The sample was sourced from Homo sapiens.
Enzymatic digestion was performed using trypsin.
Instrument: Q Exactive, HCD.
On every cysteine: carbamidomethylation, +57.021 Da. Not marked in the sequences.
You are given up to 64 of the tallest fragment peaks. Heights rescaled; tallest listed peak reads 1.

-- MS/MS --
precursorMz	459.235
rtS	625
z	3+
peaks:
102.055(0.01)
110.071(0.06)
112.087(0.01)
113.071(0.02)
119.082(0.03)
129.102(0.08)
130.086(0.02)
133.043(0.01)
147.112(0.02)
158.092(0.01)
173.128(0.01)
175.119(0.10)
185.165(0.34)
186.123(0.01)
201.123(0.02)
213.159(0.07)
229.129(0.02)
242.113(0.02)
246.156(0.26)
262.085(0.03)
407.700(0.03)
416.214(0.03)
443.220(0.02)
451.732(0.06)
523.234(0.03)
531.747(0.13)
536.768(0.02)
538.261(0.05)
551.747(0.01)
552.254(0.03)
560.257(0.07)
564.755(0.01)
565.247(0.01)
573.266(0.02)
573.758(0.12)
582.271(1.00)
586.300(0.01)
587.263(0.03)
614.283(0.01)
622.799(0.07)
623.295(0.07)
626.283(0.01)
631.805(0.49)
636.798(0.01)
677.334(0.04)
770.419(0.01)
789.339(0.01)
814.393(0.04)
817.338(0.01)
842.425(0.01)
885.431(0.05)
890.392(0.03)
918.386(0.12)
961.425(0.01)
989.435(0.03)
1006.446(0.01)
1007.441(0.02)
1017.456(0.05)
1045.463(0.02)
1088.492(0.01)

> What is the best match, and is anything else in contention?
IVTCAHRYEAR
P(correct): 99%
Close rivals: none close

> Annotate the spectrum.
582.271 [y9++], 631.805 [y10++], 185.165 [a2], 246.156 [y2], 531.747 [y8++], 573.758 [y9-NH3++], 175.119 [y1], 623.295 [y10-NH3++], 213.159 [b2], 622.799 [y10-H2O++], 110.071 [imm. H], 451.732 [y7++], 885.431 [y7-NH3], 538.261 [y4], 814.393 [y6-NH3], 677.334 [y5-NH3], 523.234 [y8-NH3++], 262.085 [TC internal], 407.700 [y6-NH3++], 416.214 [y6++], 201.123 [VT internal], 573.266 [y9-H2O++], 1045.463 [y8-NH3], 443.220 [y7-NH3++], 229.129 [y2-NH3], 102.055 [imm. E], 112.087 [imm. R-NH3], 173.128 [VT-CO internal], 158.092 [y1-NH3], 133.043 [imm. C(cam)]